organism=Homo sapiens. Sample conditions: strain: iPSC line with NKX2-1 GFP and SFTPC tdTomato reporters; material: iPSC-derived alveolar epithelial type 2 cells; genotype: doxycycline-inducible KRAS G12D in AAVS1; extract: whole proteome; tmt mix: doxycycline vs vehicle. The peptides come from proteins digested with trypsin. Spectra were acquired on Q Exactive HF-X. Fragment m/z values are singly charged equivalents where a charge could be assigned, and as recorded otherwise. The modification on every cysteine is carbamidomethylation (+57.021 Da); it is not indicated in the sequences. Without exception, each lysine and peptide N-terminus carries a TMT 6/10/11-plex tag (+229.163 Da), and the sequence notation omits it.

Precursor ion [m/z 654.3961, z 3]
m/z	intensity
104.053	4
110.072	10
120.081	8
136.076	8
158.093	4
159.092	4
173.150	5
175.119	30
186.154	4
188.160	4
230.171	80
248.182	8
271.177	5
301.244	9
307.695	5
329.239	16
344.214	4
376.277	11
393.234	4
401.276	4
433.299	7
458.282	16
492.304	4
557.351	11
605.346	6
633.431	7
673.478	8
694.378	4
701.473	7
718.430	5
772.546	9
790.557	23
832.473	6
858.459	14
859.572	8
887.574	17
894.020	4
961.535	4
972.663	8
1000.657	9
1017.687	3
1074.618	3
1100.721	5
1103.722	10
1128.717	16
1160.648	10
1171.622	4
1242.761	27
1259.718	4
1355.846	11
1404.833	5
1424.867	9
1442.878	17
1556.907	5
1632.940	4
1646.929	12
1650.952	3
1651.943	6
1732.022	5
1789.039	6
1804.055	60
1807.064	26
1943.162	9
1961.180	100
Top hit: VEVWDVVDKGK - very likely, 90%
Modified residues: only the fixed ones
Calculated mass: 1960.1602 Da
Error: +3.2 ppm
Matched intensity: 45%
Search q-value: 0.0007
Species: Homo sapiens
Precursor neutral mass: 1960.166 Da
Fragment matches:
m/z 376.28: y1
m/z 433.30: y2
m/z 790.56: y3
m/z 1103.72: y6
m/z 1404.83: y8
m/z 1632.94: y10
m/z 329.24: b1
m/z 458.28: b2
m/z 557.35: b3
m/z 858.46: b5
m/z 1171.62: b8
m/z 772.55: y3-18
m/z 887.57: y4-18
m/z 301.24: a1
m/z 1961.18: precursor
m/z 159.09: imm(W)
m/z 230.17: intact tag
Probable co-eluting peptide: NKVSLQNLSMVLR [z=3] - y1 175.12, y5 605.35, b2 701.47, y6 718.43, y7 832.47, b5 1000.66, b6 1128.72, y10 1160.65, b7 1242.76, y11 1259.72, b8 1355.85, b9 1442.88